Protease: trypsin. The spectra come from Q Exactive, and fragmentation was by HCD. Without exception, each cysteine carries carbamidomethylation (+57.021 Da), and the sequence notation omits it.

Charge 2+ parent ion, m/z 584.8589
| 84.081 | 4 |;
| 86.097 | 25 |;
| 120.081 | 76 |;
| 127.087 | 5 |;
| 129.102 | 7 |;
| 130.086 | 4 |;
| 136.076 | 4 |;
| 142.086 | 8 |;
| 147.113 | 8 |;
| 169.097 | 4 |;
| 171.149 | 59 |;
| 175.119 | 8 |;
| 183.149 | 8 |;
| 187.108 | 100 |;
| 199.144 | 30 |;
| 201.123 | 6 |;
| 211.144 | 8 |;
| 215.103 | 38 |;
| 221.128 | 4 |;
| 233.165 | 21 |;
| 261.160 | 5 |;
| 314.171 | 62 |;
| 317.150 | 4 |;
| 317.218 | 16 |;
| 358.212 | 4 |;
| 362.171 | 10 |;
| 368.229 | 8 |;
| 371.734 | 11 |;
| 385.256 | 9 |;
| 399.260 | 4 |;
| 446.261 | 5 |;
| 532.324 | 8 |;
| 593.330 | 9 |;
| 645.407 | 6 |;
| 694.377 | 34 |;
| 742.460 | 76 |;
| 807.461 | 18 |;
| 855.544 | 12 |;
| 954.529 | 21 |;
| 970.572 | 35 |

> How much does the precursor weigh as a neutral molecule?
1167.703 Da, calculated as (m/z − 1.00728) × 2.

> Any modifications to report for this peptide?
None.

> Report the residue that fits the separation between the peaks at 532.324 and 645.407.
Between the peaks lies a gap of 113.083, matching leucine or isoleucine (L/I), for which the residue mass is 113.084.

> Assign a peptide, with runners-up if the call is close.
#1 VVDLPLFPIR - very strong

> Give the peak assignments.
187.108 = int VD-CO | 742.460 = y6 | 120.081 = imm F | 314.171 = b3 | 171.149 = a2 | 215.103 = int VD | 970.572 = y8 | 199.144 = b2 | 86.097 = imm L/I | 233.165 = int LF-CO | 855.544 = y7 | 371.734 = y6^2+ | 385.256 = y3 | 368.229 = y3-NH3 | 532.324 = y4 | 183.149 = int LP-CO | 175.119 = y1 | 211.144 = int LP | 645.407 = y5 | 261.160 = int LF | 358.212 = int PLF

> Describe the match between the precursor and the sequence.
Calculation gives m/z 584.8581, hence an error of +1.4 ppm.

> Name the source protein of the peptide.
Uncharacterized protein (COPRO5265_0783, B5Y8N3, Coprothermobacter proteolyticus), residues 194 to 203.